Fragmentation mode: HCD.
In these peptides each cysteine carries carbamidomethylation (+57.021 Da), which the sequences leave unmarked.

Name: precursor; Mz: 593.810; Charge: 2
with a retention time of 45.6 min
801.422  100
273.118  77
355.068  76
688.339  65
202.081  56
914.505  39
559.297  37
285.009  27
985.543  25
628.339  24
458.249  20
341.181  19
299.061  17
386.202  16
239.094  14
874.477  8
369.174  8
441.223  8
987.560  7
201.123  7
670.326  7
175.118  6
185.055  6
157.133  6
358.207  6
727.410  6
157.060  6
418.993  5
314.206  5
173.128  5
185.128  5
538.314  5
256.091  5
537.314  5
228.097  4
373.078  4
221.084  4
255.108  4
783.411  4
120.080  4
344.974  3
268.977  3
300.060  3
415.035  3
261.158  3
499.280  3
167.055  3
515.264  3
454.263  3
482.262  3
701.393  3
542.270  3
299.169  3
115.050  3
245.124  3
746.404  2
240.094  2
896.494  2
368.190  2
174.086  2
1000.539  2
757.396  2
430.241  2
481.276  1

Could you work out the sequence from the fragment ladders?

Converting the precursor at m/z 593.810 (2+) to neutral mass gives 1185.605 Da.

y series, reading in from the C-terminus, initial value water plus a proton (19.018):
y1 175.118: +156.100 = R
y3 458.249: +283.131 = a gap consistent with P + W
y4 559.297: +101.048 = T
y5 688.339: +129.042 = E
y6 801.422: +113.083 = L/I
y7 914.505: +113.083 = L/I
y8 985.543: +71.038 = A
MH+ exceeds the last y ion by 201.07, corresponding to a gap consistent with N + S

b ions read from the N-terminal end; the starting point is a proton (1.007):
b2 202.081: +201.074 = a gap consistent with N + S
b3 273.118: +71.037 = A
b4 386.202: +113.084 = L/I

Result: <201.074>ALLET<283.131>R, incomplete where a mass is shown. L is written for L/I.

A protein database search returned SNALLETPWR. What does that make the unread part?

The gap of 201.074 is SN, calculated 201.075.
The gap of 283.131 is PW, calculated 283.132.
Peptide mass: 1185.614 Da (calculated).

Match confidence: 0.99
Assignments:
ion	m/z
y1	175.118
y3	458.249
y4	559.297
y5	688.339
y6	801.422
y7	914.505
y8	985.543
b2	202.081
b3	273.118
b4	386.202
y3-NH3	441.223
y4-NH3	542.270
y5-H2O	670.326
y6-H2O	783.411
y7-H2O	896.494
b2-NH3	185.055
b3-H2O	255.108
b3-NH3	256.091
b4-H2O	368.190
b4-NH3	369.174
b5-H2O	481.276
b5-NH3	482.262
a2	174.086
a3	245.124
a4	358.207
internal AL-CO	157.133
internal AL	185.128
internal NAL	299.169